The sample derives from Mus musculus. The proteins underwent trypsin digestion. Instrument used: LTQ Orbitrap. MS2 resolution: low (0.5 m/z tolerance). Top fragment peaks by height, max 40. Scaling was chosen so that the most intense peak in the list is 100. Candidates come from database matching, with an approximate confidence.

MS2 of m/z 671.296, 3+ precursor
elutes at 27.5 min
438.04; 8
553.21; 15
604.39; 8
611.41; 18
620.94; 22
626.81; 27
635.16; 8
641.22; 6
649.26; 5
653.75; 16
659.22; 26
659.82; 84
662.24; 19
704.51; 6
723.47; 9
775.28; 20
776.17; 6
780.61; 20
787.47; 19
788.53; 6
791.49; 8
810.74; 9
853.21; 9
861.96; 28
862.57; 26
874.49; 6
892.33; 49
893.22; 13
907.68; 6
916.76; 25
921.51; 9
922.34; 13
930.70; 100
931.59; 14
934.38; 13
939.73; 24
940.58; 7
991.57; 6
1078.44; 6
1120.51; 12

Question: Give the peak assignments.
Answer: 704.51 -> y5 | 791.49 -> y6 +S | 892.33 -> y7 +T | 1078.44 -> y9 +GE | 438.04 -> b3 +C(cam)R(+6)D | 553.21 -> b4 +D | 787.47 -> b6 +SF | 934.38 -> b7 +F | 991.57 -> b8 +G | 1120.51 -> b9 +E | 611.41 -> b10++ +T | 723.47 -> b12++ +SH | 780.61 -> b13++ +N | 861.96 -> b14++ +Y | 930.70 -> b15++ +H | 620.94 -> b15+++ | 874.49 -> y7-H2O | 604.39 -> y10-H2O++ | 921.51 -> b15-H2O++ | 788.53 -> b6 13C | 893.22 -> y7 13C

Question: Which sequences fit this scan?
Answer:
- C(cam)R(+6)DDSFFGETSHNYHK(+6) - 99%

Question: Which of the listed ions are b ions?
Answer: b3, b4, b6, b7, b8, b9, b10, b12, b13, b14 and b15.

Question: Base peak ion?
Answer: The ion at m/z 930.70 is b15++, corresponding to the first 15 residues (CRDDSFFGETSHNYH), charge 2+.

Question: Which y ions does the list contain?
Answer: y5, y6, y7 and y9.